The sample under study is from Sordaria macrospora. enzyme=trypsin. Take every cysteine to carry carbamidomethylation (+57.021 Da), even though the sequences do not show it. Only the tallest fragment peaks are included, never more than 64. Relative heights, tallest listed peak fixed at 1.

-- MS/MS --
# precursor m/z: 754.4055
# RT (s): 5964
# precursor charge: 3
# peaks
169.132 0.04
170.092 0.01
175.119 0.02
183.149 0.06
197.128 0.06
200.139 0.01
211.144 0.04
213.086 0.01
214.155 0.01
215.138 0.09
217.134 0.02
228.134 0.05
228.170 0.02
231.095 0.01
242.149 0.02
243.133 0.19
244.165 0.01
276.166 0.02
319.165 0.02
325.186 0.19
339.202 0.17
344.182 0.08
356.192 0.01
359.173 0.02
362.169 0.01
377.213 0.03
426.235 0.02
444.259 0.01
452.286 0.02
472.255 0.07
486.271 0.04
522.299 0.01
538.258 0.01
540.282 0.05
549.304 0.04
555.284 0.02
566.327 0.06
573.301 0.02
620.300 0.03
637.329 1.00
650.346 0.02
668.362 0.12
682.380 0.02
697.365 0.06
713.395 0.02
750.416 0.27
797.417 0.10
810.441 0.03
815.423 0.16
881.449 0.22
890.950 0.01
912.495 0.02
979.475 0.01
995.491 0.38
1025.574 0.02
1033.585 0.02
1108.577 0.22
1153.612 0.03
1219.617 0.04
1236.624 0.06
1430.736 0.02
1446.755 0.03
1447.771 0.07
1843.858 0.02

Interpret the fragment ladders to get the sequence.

The precursor's neutral mass is 2260.195 Da, given m/z 754.4055 and charge 3+.

y-ion ladder, read starting at the C-terminus, from H2O plus a proton (19.018):
y1 175.119: +156.101 = R
y2 276.166: +101.047 = T
y3 377.213: +101.047 = T
y4 540.282: +163.069 = Y
y5 637.329: +97.047 = P
y6 750.416: +113.087 = L/I
y7 881.449: +131.033 = M
y8 995.491: +114.042 = N
y9 1108.577: +113.086 = L/I
y10 1236.624: +128.047 = Q
y12 1446.755: +210.131 = a gap that could be L/I + P
From the final y ion to the whole peptide (MH+): 814.45 = an unassigned stretch

From the N-terminus, the b series, with one proton (1.007) as its origin:
b2 243.133: +242.126 = a gap that could be E + L/I, or K + N
b3 344.182: +101.049 = T
b 668.362: +324.180 = an unassigned stretch
b 815.423: +147.061 = F
b 912.495: +97.072 = P
b 1025.574: +113.079 = L/I

Together the steps give (242.126 Da)T(324.180 Da)FPLQLNMLPYTTR, with each open stretch written as its mass. L is written for L/I.

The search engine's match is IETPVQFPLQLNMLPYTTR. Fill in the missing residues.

The gap of 242.126 is IE, calculated 242.127.
The gap of 324.180 is PVQ, calculated 324.180.
Calculated mass 2260.193 Da; observed 2260.195 Da.

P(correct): 0.99
Fragment matches: y1+ at 175.119 | y2+ at 276.166 | y3+ at 377.213 | y4+ at 540.282 | y5+ at 637.329 | y5++ at 319.165 | y6+ at 750.416 | y7+ at 881.449 | y8+ at 995.491 | y9+ at 1108.577 | y10+ at 1236.624 | y12+ at 1446.755 | y13++ at 797.417 | b2+ at 243.133 | b3+ at 344.182 | b6+ at 668.362 | b7+ at 815.423 | b8+ at 912.495 | b9+ at 1025.574 | b10+ at 1153.612 | y5-NH3+ at 620.300 | y10-NH3+ at 1219.617 | b5-H2O+ at 522.299 | b6-H2O+ at 650.346 | a2+ at 215.138 | int PV-CO at 169.132 | int PL-CO at 183.149 | int PV at 197.128 | int VQ-CO at 200.139 | int PL at 211.144 | int ET-H2O at 213.086 | int LQ-CO at 214.155 | int VQ at 228.134 | int ET at 231.095 | int LQ at 242.149 | int PVQ at 325.186 | int PLQ at 339.202 | int QLN at 356.192 | int LNM at 359.173 | int PYT at 362.169 | int TPVQ at 426.235 | int PLQL at 452.286 | int PVQF at 472.255 | int QFPL at 486.271 | int PLQLN at 566.327 | int PLQLNM at 697.365